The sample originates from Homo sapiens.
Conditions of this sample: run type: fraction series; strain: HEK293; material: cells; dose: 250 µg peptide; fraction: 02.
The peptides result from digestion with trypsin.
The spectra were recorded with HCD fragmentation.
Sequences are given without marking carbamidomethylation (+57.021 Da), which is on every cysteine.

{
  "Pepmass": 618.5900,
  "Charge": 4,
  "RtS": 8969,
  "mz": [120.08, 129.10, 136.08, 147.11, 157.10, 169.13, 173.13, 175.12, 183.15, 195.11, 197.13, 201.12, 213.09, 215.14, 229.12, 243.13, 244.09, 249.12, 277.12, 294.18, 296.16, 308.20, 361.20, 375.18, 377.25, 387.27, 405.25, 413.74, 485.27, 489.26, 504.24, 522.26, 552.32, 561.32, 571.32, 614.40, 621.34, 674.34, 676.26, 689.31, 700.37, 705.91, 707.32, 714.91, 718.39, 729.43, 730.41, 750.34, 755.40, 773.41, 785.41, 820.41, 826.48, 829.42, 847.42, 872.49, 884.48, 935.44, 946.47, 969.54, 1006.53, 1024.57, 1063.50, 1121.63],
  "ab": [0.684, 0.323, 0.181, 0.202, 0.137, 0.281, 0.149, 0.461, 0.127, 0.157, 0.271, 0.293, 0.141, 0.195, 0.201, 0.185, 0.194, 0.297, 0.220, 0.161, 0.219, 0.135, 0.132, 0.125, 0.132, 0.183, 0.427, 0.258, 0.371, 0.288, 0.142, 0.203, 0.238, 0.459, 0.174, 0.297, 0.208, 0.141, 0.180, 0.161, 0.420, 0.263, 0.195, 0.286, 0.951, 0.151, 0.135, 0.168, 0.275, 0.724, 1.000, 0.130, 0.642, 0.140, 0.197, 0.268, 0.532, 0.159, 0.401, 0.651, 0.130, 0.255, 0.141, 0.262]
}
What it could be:
- VPPPPETPMPPPLPPTPDQVIVR - fairly confident
Mods: none; Formula: C115H183N27O31S; Theoretical neutral mass: 2470.3294 Da; Precursor error: +0.6 ppm; Bonds covered: 11 of 22; Source protein: Splicing factor 3A subunit 1 (SF3A1, Q15459); Protein positions: 368-390; Protein's organism: Homo sapiens
Interpreted peaks: a2 = 169.13, y1 = 175.12, b2 = 197.13, b3 = 294.18, internal PPT = 296.16, internal PPL = 308.20, y3 = 387.27, internal PPPL = 405.25, y7^2+ = 413.74, y10-H2O^2+ = 552.32, y10^2+ = 561.32, y5 = 614.40, b7-H2O = 700.37, y13-H2O^2+ = 705.91, y13^2+ = 714.91, y6 = 729.43, y7 = 826.48, b9 = 946.47, y9 = 1024.57, y10 = 1121.63